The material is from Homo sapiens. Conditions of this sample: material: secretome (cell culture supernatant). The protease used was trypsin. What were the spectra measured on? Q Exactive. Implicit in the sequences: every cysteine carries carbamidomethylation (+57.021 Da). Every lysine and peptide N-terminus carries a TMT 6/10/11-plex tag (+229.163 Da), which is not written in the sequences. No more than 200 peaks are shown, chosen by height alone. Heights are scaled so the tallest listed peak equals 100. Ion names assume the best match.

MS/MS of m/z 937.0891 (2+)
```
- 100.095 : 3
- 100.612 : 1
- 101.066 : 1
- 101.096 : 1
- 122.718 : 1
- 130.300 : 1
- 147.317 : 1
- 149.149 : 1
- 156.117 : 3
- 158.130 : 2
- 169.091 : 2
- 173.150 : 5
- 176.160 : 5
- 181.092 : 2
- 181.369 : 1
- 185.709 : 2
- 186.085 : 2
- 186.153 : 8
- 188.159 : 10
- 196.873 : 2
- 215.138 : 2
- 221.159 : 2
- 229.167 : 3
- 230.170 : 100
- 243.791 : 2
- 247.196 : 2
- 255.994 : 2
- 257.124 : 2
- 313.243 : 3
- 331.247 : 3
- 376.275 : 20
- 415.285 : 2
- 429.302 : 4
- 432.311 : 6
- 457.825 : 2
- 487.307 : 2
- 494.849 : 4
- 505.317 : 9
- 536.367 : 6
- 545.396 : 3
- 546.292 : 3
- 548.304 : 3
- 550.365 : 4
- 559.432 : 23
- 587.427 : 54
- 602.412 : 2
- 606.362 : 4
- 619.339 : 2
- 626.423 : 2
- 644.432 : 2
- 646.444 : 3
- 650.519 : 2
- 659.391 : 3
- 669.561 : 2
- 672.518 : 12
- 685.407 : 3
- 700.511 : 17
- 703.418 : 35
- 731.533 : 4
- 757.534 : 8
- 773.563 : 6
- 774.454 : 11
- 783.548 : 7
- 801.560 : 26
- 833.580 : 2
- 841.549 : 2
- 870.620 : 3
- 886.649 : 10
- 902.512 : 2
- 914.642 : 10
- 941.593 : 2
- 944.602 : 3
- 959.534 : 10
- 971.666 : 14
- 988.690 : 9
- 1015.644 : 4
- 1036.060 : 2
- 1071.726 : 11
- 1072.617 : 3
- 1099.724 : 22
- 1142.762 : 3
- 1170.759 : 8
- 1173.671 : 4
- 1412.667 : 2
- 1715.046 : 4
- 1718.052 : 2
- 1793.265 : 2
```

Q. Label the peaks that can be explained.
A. 376.28 is y1 +K | 505.32 is y2 +E | 606.36 is y3 +T | 703.42 is y4 +P | 774.45 is y5 +A | 902.51 is y6 +Q | 959.53 is y7 +G | 1072.62 is y8 +I | 1173.67 is y9 +T | 587.43 is b1 +K | 700.51 is b2 +I | 801.56 is b3 +T | 914.64 is b4 +I | 971.67 is b5 +G | 1099.72 is b6 +Q | 550.37 is b6++ | 1170.76 is b7 +A | 487.31 is y2-H2O | 685.41 is y4-H2O | 783.55 is b3-H2O | 559.43 is a1 | 672.52 is a2 | 773.56 is a3 | 886.65 is a4 | 1071.73 is a6 | 1142.76 is a7 | 186.09 is int(GQ) | 215.14 is int(IT) | 257.12 is int(GQA) | 230.17 is whole tag

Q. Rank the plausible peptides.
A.
1. KITIGQAPTEK, 99%

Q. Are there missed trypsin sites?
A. Uncut after K1; total 1.

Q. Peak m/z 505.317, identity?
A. Peak m/z 505.317 -> y2: the last 2 residues (EK), charge 1+.

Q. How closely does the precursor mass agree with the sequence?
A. The m/z should be 937.0899 in theory, so the error is -0.9 ppm.